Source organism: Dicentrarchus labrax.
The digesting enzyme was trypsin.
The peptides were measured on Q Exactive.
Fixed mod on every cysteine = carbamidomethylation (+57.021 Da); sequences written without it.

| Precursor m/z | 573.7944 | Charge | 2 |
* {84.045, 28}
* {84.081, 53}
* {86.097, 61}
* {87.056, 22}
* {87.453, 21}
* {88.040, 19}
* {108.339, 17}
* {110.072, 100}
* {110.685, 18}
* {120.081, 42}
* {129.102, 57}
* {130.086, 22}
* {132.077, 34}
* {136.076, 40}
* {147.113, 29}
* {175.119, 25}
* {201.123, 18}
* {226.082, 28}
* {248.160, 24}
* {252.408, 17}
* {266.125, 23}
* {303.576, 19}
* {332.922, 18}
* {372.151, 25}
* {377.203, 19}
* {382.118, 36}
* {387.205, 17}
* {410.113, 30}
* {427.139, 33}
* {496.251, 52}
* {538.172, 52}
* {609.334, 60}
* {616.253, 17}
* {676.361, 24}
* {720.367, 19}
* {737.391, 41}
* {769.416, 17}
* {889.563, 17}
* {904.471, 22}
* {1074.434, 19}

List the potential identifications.
1) NQEVWLETK - 0.99

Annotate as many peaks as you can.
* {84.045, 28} imm. E-H2O
* {84.081, 53} imm. K-NH3
* {86.097, 61} imm. L/I
* {87.056, 22} a1
* {87.453, 21} none
* {88.040, 19} none
* {108.339, 17} none
* {110.072, 100} none
* {110.685, 18} none
* {120.081, 42} none
* {129.102, 57} y1-H2O
* {130.086, 22} y1-NH3
* {132.077, 34} none
* {136.076, 40} none
* {147.113, 29} y1
* {175.119, 25} none
* {201.123, 18} none
* {226.082, 28} b2-NH3
* {248.160, 24} y2
* {252.408, 17} none
* {266.125, 23} none
* {303.576, 19} none
* {332.922, 18} none
* {372.151, 25} b3
* {377.203, 19} y3
* {382.118, 36} none
* {387.205, 17} none
* {410.113, 30} none
* {427.139, 33} none
* {496.251, 52} none
* {538.172, 52} none
* {609.334, 60} none
* {616.253, 17} none
* {676.361, 24} y5
* {720.367, 19} none
* {737.391, 41} none
* {769.416, 17} none
* {889.563, 17} none
* {904.471, 22} y7
* {1074.434, 19} none

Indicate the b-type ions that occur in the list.
b3.